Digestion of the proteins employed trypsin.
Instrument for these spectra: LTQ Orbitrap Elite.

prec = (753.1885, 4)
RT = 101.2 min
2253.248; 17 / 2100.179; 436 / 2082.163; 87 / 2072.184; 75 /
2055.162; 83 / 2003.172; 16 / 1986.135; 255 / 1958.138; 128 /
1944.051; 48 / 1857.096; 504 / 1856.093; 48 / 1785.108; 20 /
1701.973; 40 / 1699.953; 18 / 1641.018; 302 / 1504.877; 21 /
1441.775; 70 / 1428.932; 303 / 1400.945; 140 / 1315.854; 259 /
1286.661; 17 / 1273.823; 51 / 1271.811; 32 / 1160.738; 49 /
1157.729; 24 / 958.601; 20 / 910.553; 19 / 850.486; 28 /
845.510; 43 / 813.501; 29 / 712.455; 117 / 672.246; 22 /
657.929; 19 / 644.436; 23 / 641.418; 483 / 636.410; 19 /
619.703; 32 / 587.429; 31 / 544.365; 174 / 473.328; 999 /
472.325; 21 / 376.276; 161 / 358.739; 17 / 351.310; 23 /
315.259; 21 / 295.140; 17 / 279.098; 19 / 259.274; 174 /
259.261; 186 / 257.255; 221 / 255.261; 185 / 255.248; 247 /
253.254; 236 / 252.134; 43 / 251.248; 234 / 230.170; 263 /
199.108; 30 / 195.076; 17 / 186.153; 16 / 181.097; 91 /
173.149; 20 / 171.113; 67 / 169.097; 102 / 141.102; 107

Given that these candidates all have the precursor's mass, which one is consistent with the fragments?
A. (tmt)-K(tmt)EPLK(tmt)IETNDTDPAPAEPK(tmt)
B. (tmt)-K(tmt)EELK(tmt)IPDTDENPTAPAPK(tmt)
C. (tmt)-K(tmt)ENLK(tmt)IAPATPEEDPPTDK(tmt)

Selected: B, (tmt)-K(tmt)EELK(tmt)IPDTDENPTAPAPK(tmt). Per candidate, the matched b and y ions number 6 for A, 18 for B and 3 for C.

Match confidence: 99%
Peaks accounted for:
376.276 → y1
473.328 → y2
544.365 → y3
641.418 → y4
712.455 → y5
813.501 → y6
910.553 → y7
587.429 → b1
358.739 → b2^2
845.510 → b3
958.601 → b4
1315.854 → b5
1428.932 → b6
1641.018 → b8
1857.096 → b10
619.703 → b10^3
1986.135 → b11
2100.179 → b12
2082.163 → b12-H2O
1400.945 → a6
1958.138 → a11
2072.184 → a12
141.102 → internal AP-CO
169.097 → internal AP
171.113 → internal PT-CO
181.097 → internal PT-H2O
199.108 → internal PT
672.246 → internal PDTDEN
230.170 → tag ion